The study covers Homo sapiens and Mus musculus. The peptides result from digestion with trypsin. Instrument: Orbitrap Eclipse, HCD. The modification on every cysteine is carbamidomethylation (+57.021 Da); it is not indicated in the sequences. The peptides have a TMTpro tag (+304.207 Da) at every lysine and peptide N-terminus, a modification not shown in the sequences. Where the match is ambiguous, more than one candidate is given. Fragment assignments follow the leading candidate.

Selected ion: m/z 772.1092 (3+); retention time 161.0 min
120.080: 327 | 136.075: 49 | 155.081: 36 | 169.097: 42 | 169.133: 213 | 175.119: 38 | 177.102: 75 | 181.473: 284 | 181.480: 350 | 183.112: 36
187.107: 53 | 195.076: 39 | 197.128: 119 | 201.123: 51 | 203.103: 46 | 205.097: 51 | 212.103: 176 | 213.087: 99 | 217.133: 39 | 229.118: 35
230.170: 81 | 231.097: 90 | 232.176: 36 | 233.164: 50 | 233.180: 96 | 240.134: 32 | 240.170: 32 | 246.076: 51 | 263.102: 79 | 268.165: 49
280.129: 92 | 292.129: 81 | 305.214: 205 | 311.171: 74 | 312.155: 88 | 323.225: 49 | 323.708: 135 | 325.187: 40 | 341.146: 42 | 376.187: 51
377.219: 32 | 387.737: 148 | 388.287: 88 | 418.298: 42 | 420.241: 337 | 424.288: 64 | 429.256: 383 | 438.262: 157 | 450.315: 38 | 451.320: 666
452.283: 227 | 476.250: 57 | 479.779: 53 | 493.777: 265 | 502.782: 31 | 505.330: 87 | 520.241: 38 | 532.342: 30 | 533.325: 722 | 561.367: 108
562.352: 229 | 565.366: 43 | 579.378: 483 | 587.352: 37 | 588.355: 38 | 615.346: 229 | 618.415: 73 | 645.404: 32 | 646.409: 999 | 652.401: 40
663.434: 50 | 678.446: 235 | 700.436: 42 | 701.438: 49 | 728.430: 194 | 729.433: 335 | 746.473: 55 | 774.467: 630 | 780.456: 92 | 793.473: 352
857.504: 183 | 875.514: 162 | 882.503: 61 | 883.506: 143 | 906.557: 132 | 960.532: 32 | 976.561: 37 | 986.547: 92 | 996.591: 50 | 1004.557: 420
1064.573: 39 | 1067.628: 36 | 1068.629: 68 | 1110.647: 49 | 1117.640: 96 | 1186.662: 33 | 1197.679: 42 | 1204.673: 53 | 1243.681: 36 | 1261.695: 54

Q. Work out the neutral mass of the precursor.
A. 2313.306 Da, i.e. (m/z − 1.00728) × 3.

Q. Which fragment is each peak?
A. 451.320 (y1), 579.378 (y2), 678.446 (y3), 793.473 (y4), 906.557 (y5), 1110.647 (y7), 1197.679 (y8), 420.241 (b1), 533.325 (b2), 646.409 (b3), 774.467 (b4), 875.514 (b5), 1004.557 (b6), 1117.640 (b7), 1204.673 (b8), 1261.695 (b9), 561.367 (y2-H2O), 562.352 (y2-NH3), 882.503 (y13-H2O++), 857.504 (b5-H2O), 986.547 (b6-H2O), 1186.662 (b8-H2O), 1243.681 (b9-H2O), 505.330 (a2), 618.415 (a3), 746.473 (a4), 976.561 (a6), 177.102 (internal GF-CO), 183.112 (internal LS-H2O), 201.123 (internal LS), 203.103 (internal TE-CO), 205.097 (internal GF), 213.087 (internal TE-H2O), 229.118 (internal LD), 231.097 (internal TE), 292.129 (internal SGF), 376.187 (internal FLD), 120.080 (imm. F), 305.214 (intact tag)

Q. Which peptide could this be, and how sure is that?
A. DLLQTELSGFLDVQK 99%